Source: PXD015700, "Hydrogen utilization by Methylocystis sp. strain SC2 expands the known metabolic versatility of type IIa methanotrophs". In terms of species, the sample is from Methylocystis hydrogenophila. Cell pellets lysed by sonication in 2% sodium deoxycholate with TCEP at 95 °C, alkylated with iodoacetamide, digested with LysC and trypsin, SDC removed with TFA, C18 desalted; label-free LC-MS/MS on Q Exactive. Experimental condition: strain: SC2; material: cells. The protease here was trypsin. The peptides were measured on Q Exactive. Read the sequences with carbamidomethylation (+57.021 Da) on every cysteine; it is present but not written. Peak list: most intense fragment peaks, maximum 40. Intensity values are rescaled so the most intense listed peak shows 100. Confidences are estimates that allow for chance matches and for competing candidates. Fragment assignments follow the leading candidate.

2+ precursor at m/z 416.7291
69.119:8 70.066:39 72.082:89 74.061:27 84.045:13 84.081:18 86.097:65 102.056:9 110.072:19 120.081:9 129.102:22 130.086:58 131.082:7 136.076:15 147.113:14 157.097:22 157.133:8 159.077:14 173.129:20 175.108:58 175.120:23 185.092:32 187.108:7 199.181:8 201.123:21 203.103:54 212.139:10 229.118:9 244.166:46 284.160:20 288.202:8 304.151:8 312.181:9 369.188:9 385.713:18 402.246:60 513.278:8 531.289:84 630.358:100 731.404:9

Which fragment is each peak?
175.120 y1; 402.246 y4; 531.289 y5; 630.358 y6; 731.404 y7; 203.103 b2; 513.278 y5-H2O; 185.092 b2-H2O; 284.160 b3-H2O; 74.061 a1; 175.108 a2; 173.129 internal-TV-CO; 201.123 internal-TV; 229.118 internal-VE; 72.082 immonium V; 84.045 immonium E-H2O; 102.056 immonium E

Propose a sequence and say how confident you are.
TTVEGAVR
Certainty: near certain
Alternative assignments: none in contention

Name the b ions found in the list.
b2.

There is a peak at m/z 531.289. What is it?
m/z 531.289 is labelled y5, which refers to the last 5 residues (EGAVR), charge 1+.

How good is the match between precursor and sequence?
Calculated m/z 416.7298 implies an error of -1.7 ppm.

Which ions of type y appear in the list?
y1, y4, y5, y6 and y7.